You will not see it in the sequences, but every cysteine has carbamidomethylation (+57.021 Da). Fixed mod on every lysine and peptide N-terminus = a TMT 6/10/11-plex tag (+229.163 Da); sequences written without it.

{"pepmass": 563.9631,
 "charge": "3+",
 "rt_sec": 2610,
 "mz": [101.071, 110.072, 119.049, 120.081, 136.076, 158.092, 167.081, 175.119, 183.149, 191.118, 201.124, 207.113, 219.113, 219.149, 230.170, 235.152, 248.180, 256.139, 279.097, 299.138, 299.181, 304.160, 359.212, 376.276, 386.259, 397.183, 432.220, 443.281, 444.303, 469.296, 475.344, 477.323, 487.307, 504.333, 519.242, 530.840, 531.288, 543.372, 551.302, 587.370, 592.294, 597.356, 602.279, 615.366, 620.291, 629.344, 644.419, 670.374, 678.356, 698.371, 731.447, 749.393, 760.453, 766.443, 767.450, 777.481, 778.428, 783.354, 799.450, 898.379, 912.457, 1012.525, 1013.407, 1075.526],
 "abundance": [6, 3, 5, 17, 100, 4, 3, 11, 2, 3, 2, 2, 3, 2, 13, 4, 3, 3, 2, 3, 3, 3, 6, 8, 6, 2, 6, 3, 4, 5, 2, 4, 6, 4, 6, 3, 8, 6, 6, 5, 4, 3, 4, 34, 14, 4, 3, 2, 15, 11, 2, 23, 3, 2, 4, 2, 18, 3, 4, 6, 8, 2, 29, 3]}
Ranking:
* GVTQYYAFVQER (99%)
Calculated mass: 1688.8725 Da | Precursor mass error: -3.0 ppm | Intensity explained: 62% | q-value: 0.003 | Protein: RNA helicase (A0A0D3L497) | Position in protein: 230-241
Assigned peaks: 101.07 = imm Q, 120.08 = imm F, 136.08 = imm Y, 158.09 = y1-17, 175.12 = y1, 191.12 = internal AF-28, 201.12 = internal VT, 219.11 = internal AF, 230.17 = intact tag, 304.16 = y2, 386.26 = b2, 432.22 = y3, 469.30 = b3-18, 487.31 = b3, 531.29 = y4, 587.37 = a4, 597.36 = b4-18, 615.37 = b4, 678.36 = y5, 749.39 = y6, 778.43 = b5, 912.46 = y7, 1012.53 = b7, 1075.53 = y8

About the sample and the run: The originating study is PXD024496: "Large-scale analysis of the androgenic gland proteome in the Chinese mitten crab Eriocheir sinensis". The material is from Eriocheir sinensis. Androgenic glands ground in liquid nitrogen, sonicated in lysis buffer, proteins digested; peptides likely fractionated and analysed by LC-MS/MS on a Q Exactive HF. Sample details: material: androgenic gland. Proteolytic enzyme: trypsin. Run on Q Exactive HF, fragmented with HCD.